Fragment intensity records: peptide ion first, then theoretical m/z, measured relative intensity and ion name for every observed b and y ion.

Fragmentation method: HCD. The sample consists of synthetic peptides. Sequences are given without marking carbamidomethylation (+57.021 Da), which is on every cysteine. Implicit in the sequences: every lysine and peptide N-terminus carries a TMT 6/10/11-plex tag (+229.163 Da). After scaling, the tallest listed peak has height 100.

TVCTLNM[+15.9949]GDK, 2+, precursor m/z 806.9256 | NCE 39
'331.2179' '60' [b1], '376.2757' '100' [y1], '430.2863' '38' [b2], '491.3027' '8' [y2], '548.3242' '28' [y3]
'590.3170' '27' [b3], '691.3646' '30' [b4], '695.3596' '3' [y4], '804.4487' '25' [b5], '809.4025' '4' [y5]
'918.4916' '23' [b6], '1023.5342' '2' [y7]

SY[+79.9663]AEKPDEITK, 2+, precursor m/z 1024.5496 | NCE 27
'376.2757' '36' [y1], '477.3234' '29' [y2], '590.4075' '25' [y3], '644.8975' '9' [y7 2+], '665.3282' '7' [b7 2+]
'719.4501' '99' [y4], '744.9373' '7' [y9 2+], '760.3116' '42' [b4], '836.9154' '7' [b10 2+], '866.4521' '7' [y10 2+]
'931.5298' '100' [y6], '1117.5695' '78' [b5], '1288.7877' '26' [y7], '1329.6492' '71' [b7], '1417.8303' '9' [y8]
'1458.6918' '11' [b8], '1571.7759' '14' [b9]

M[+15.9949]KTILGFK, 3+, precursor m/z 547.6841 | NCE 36
'367.7354' '8' [b2 2+], '376.2757' '33' [y1], '377.2056' '3' [b1], '418.2592' '23' [b3 2+], '474.8013' '36' [b4 2+]
'523.3442' '22' [y2], '531.3433' '15' [b5 2+], '559.8540' '10' [b6 2+], '580.3656' '100' [y3], '632.9233' '51' [y7 2+]
'693.4497' '100' [y4], '734.4635' '7' [b2], '806.5338' '34' [y5], '907.5814' '23' [y6]

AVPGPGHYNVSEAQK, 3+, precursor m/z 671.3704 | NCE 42
'301.2073' '57' [b1], '376.2757' '34' [y1], '400.2757' '100' [b2], '423.2452' '51' [b7 2+], '497.3285' '3' [b3]
'504.3343' '13' [y2], '504.7769' '8' [b8 2+], '554.3500' '40' [b4], '561.7983' '9' [b9 2+], '575.3714' '17' [y3]
'611.3325' '1' [b10 2+], '651.4027' '1' [b5], '704.4140' '6' [y4], '708.4242' '41' [b6], '791.4460' '17' [y5]
'845.4831' '3' [b7], '890.5145' '4' [y6], '1004.5574' '5' [y7], '1167.6207' '2' [y8]

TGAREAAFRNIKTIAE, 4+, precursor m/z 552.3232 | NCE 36
'148.0604' '91' [y1], '219.0975' '74' [y2], '308.1924' '100' [b4 2+], '331.2179' '9' [b1], '372.7137' '26' [b5 2+]
'388.2393' '30' [b2], '397.2262' '39' [b9 3+], '408.2323' '13' [b6 2+], '435.2405' '17' [b10 3+], '443.7508' '39' [b7 2+]
'459.2765' '43' [b3], '509.3107' '70' [y7 2+], '517.2850' '43' [b8 2+], '595.3356' '13' [b9 2+], '625.7037' '22' [b13 3+]
'626.0249' '35' [y15 3+], '660.8955' '22' [y9 2+], '687.0774' '13' [b15 3+], '696.4141' '43' [y10 2+], '731.9326' '48' [y11 2+]
'790.4872' '13' [y5], '796.4539' '61' [y12 2+], '1017.6142' '9' [y7]

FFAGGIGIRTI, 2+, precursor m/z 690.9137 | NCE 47
'132.1019' '6' [y1], '233.1496' '10' [y2], '377.2386' '73' [b1], '389.2507' '7' [y3], '524.3070' '45' [b2]
'559.3562' '9' [y5], '595.3442' '23' [b3], '652.3656' '27' [b4], '709.3871' '100' [b5], '786.4832' '11' [y8]
'822.4711' '16' [b6], '857.5203' '10' [y9], '879.4926' '37' [b7], '1004.5887' '12' [y10]

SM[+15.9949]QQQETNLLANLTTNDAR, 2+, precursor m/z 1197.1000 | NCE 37
'175.1190' '18' [y1], '246.1561' '100' [y2], '317.2022' '24' [b1], '361.1830' '7' [y3], '464.2376' '5' [b2]
'475.2259' '5' [y4], '576.2736' '8' [y5], '592.2962' '5' [b3], '677.3213' '13' [y6], '720.3548' '5' [b4]
'790.4053' '10' [y7], '848.4134' '3' [b5], '904.4483' '15' [y8], '975.4854' '20' [y9], '977.4559' '4' [b6]
'1078.5037' '2' [b7], '1088.5695' '14' [y10], '1192.5465' '3' [b8], '1201.6536' '5' [y11], '1305.6306' '2' [b9]
'1315.6964' '6' [y12], '1416.7441' '7' [y13], '1418.7147' '2' [b10], '1545.7867' '3' [y14], '1673.8453' '2' [y15]

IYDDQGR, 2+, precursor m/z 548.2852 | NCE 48
'175.1190' '100' [y1], '232.1404' '10' [y2], '343.2543' '26' [b1], '360.1990' '79' [y3], '475.2259' '21' [y4]
'506.3176' '9' [b2], '590.2529' '5' [y5], '621.3445' '25' [b3], '736.3715' '18' [b4], '753.3162' '4' [y6]

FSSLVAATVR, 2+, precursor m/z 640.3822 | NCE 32
'175.1190' '100' [y1], '274.1874' '8' [y2], '375.2350' '5' [y3], '377.2386' '55' [b1], '446.2722' '8' [y4]
'464.2707' '20' [b2], '517.3093' '18' [y5], '551.3027' '19' [b3], '616.3777' '19' [y6], '664.3867' '50' [b4]
'729.4617' '13' [y7], '763.4551' '69' [b5], '816.4938' '27' [y8], '834.4922' '58' [b6], '903.5258' '91' [y9]
'905.5294' '53' [b7], '1006.5771' '43' [b8]

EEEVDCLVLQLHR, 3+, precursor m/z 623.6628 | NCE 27
'175.1190' '20' [y1], '277.1639' '3' [y4 2+], '312.1779' '24' [y2], '333.7059' '19' [y5 2+], '383.2401' '15' [y6 2+]
'425.2619' '23' [y3], '439.7822' '6' [y7 2+], '488.2554' '3' [b2], '519.7975' '10' [y8 2+], '553.3205' '46' [y4]
'577.3110' '5' [y9 2+], '617.2980' '30' [b3], '626.8452' '2' [y10 2+], '666.4045' '100' [y5], '716.3664' '24' [b4]
'765.4730' '61' [y6], '831.3934' '36' [b5], '847.9347' '5' [b12 2+], '878.5571' '13' [y7], '991.4240' '41' [b6]
'1038.5876' '3' [y8], '1104.5081' '28' [b7], '1153.6146' '3' [y9], '1203.5764' '13' [b8], '1316.6605' '2' [b9]
'1557.8032' '1' [b11]

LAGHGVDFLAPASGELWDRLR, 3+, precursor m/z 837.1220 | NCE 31
'175.1190' '50' [y1], '222.6557' '44' [y3 2+], '288.2030' '14' [y2], '333.2003' '22' [b5 2+], '343.2543' '40' [b1]
'414.2914' '26' [b2], '429.7509' '20' [y6 2+], '440.2479' '100' [b7 2+], '444.3041' '48' [y3], '471.3128' '10' [b3]
'513.7822' '80' [b8 2+], '570.3242' '50' [b9 2+], '605.8427' '52' [b10 2+], '608.3718' '18' [b4], '650.3439' '48' [y11 2+]
'685.8624' '10' [y12 2+], '689.8876' '10' [b12 2+], '815.9387' '78' [y14 2+], '879.4886' '58' [b7], '951.4971' '16' [y17 2+]
'1033.5309' '24' [b18 2+], '1048.5372' '28' [y19 2+], '1084.0558' '34' [y20 2+], '1111.5814' '14' [b19 2+], '1139.6411' '30' [b9]
'1168.1234' '20' [b20 2+], '1210.6782' '42' [b10], '1299.6804' '36' [y11]

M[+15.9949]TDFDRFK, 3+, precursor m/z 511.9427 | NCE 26
'262.1757' '1' [y2 2+], '340.2263' '34' [y3 2+], '376.2757' '8' [y1], '471.2740' '100' [y5 2+], '523.3442' '10' [y2]
'528.7874' '11' [y6 2+], '579.3113' '4' [y7 2+], '593.2802' '31' [b3], '740.3486' '2' [b4], '855.3756' '7' [b5]

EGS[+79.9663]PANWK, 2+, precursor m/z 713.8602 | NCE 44
'359.2128' '81' [b1], '376.2757' '100' [y1], '416.2343' '60' [b2], '562.3550' '49' [y2], '676.3979' '29' [y3]
'747.4351' '10' [y4], '844.4879' '39' [y5]